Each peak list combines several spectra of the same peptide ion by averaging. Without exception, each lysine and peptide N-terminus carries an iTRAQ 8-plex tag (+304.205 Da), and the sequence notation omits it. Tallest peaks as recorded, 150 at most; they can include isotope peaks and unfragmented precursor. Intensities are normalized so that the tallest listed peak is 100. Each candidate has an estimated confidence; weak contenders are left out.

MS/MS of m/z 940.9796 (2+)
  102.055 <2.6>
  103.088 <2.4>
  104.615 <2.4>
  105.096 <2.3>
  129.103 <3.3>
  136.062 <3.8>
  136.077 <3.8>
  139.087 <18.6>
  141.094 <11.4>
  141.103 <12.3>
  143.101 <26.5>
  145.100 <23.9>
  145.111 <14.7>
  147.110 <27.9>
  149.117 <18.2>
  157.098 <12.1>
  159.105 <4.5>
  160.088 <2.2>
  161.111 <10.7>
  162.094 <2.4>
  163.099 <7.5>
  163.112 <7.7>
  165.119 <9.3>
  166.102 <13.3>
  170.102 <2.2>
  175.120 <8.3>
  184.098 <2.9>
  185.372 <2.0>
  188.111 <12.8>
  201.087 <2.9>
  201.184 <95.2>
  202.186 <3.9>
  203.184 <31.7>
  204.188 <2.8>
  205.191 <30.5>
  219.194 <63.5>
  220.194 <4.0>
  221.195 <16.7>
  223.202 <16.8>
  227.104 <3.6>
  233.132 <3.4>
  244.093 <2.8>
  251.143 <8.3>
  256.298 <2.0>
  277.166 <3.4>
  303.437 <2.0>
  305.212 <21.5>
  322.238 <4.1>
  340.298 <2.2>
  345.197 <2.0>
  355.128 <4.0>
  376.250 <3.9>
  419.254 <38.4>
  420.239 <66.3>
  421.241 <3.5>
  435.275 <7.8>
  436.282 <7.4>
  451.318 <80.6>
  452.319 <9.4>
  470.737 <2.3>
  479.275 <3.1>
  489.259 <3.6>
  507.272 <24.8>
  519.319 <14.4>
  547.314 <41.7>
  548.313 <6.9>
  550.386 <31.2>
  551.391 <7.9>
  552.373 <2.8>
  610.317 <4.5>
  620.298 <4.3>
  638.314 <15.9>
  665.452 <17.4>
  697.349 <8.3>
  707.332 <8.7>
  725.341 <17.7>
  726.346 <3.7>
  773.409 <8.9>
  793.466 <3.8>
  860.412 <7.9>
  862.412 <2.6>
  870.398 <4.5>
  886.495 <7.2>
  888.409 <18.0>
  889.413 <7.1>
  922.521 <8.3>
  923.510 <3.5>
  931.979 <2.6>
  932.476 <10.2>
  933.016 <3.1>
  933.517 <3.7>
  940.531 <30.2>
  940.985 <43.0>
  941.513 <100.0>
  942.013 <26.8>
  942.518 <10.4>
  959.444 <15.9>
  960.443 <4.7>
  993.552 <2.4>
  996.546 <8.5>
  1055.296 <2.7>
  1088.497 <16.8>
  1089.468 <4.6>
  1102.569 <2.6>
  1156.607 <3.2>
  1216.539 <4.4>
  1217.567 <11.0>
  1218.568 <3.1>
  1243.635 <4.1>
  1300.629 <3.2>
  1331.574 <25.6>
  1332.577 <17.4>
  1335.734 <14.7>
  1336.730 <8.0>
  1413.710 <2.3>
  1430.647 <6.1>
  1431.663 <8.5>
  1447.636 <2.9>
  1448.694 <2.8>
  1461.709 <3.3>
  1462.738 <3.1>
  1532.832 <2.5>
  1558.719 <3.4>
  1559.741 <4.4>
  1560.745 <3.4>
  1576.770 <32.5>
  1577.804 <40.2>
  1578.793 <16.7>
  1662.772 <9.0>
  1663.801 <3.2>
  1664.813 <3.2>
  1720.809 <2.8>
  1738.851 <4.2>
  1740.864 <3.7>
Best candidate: DSMSYAEQDVK, very high, 99%
Modified residues: only the fixed ones
Chemical formula: C66[13C]14H129N19[15N]2O28S
Monoisotopic mass: 1879.9447 Da
Bonds covered: 10 of 10
Order taken from the database: none
Peak labels: y(1) at 451.318, y(2) at 550.386, y(4) at 793.466, y(5) at 922.521, y(6) at 993.552, y(7) at 1156.607, y(8) at 1243.635, y(10) at 1461.709, b(1) at 420.239, b(2) at 507.272, b(3) at 638.314, b(4) at 725.341, b(5) at 888.409, b(6) at 959.444, b(7) at 1088.497, b(8) at 1216.539, b(9) at 1331.574, b(10) at 1430.647, b(2)-H2O at 489.259, b(3)-H2O at 620.298, b(4)-H2O at 707.332, b(5)-H2O at 870.398, a(2) at 479.275, a(3) at 610.317, a(4) at 697.349, a(5) at 860.412, precursor-H2O(2+) at 931.979, precursor-NH3(2+) at 932.476, precursor(2+) at 940.985, imm. E at 102.055, imm. Y at 136.077, whole tag at 305.212, b(1)+i at 421.241, y(1)+i at 452.319, y(2)+i at 551.391, b(4)+i at 726.346, b(5)+i at 889.413, y(5)+i at 923.510, b(6)+i at 960.443, b(9)+i at 1332.577, b(10)+i at 1431.663

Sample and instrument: This sample is of Escherichia coli origin. The fragmentation method was HCD.